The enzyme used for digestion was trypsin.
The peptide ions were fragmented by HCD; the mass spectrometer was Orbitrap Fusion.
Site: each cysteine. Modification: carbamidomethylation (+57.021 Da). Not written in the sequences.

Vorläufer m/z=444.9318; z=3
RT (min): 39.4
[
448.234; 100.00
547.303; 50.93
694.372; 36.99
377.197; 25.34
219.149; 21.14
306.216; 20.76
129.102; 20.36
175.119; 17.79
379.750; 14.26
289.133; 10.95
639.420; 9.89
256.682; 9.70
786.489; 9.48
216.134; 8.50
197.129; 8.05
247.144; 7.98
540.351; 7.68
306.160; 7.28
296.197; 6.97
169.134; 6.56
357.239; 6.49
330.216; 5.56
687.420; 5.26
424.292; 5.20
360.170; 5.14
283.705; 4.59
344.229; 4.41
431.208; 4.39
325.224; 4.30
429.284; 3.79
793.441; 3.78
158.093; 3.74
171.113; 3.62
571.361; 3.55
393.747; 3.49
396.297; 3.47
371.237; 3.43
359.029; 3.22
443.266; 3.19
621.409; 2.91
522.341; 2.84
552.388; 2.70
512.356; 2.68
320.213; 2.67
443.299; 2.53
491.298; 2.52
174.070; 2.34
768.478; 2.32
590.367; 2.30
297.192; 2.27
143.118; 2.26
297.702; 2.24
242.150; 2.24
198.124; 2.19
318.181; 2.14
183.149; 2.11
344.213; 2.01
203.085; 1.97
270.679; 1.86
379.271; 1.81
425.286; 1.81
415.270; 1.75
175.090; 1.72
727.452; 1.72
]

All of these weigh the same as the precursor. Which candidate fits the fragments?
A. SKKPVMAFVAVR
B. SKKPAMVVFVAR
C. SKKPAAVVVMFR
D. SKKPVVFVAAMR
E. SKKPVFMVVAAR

SKKPVVFVAAMR, listed as D.

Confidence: confident
Explained peaks: 143.118 -> int(VA-CO) | 158.093 -> y1-NH3 | 169.134 -> int(PV-CO) | 171.113 -> int(VA) | 175.090 -> int(AM-CO) | 175.119 -> y1 | 197.129 -> int(PV) | 198.124 -> b2-H2O | 203.085 -> int(AM) | 216.134 -> b2 | 219.149 -> int(VF-CO) | 242.150 -> int(VAA) | 247.144 -> int(VF) | 270.679 -> b5++ | 289.133 -> y2-NH3 | 296.197 -> int(PVV) | 306.160 -> y2 | 318.181 -> int(FVA) | 320.213 -> b6++ | 325.224 -> int(KPV) | 344.229 -> b3 | 360.170 -> y3-NH3 | 377.197 -> y3 | 393.747 -> b7++ | 424.292 -> int(KPVV) | 431.208 -> y4-NH3 | 443.266 -> int(PVVF) | 448.234 -> y4 | 512.356 -> a5 | 522.341 -> b5-H2O | 540.351 -> b5 | 547.303 -> y5 | 621.409 -> b6-H2O | 639.420 -> b6 | 694.372 -> y6 | 768.478 -> b7-H2O | 786.489 -> b7 | 793.441 -> y7